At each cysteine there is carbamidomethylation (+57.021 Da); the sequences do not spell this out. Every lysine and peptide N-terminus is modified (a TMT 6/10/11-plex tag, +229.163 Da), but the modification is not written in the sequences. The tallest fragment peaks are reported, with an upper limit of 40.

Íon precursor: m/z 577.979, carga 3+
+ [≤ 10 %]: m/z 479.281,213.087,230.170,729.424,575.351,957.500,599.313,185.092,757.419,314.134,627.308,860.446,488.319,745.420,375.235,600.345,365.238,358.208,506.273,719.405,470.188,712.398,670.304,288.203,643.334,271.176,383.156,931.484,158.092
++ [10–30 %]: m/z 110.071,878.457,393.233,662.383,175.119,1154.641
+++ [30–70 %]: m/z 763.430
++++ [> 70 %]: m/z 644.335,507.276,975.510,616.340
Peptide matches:
  YNHIPDTSSLSIR (0.99)
Chemical formula: C73[13C]4H123N20[15N]O24
Explained intensity: 94%
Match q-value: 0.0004
Neutral mass: 1730.915 Da
Stretches of unproven order: none
Marked peaks:
175.119: y1
288.203: y2
375.235: y3
488.319: y4
575.351: y5
662.383: y6
763.430: y7
878.457: y8
975.510: y9
393.233: b1
507.276: b2
644.335: b3
757.419: b4
158.092: y1-NH3
271.176: y2-NH3
358.208: y3-NH3
745.420: y7-H2O
860.446: y8-H2O
957.500: y9-H2O
627.308: b3-NH3
365.238: a1
479.281: a2
616.340: a3
729.424: a4
185.092: int(PD-CO)
213.087: int(PD)
314.134: int(PDT)
110.071: immonium H
230.170: whole tag

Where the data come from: Protein digestion was performed with trypsin. Instrument | Orbitrap Fusion Lumos.